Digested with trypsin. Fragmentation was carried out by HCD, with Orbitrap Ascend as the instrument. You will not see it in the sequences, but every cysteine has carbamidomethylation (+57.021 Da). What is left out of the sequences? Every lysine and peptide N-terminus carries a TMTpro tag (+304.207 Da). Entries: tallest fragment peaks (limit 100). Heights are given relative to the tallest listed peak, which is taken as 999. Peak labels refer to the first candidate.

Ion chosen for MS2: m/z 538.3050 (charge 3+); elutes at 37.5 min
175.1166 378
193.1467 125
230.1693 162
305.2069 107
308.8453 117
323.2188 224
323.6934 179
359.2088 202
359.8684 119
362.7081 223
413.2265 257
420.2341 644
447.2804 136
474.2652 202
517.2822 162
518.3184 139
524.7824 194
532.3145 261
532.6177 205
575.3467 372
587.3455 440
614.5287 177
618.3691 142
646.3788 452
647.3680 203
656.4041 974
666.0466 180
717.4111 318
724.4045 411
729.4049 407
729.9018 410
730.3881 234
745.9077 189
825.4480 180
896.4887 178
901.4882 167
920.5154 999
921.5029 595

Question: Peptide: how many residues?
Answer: The peptide has 14 residues.

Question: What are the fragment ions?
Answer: 646.3788 -> b5; 587.3455 -> y5; 724.4045 -> y6; 175.1166 -> y1; 575.3467 -> b4; 717.4111 -> b6; 532.3145 -> precursor-H2O^3; 413.2265 -> y7^2; 362.7081 -> y6^2; 532.6177 -> precursor-NH3^3; 474.2652 -> y4; 825.4480 -> y7; 896.4887 -> y8; 518.3184 -> b3; 447.2804 -> b2

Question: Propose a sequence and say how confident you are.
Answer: AAAGAAATHLEVAR, high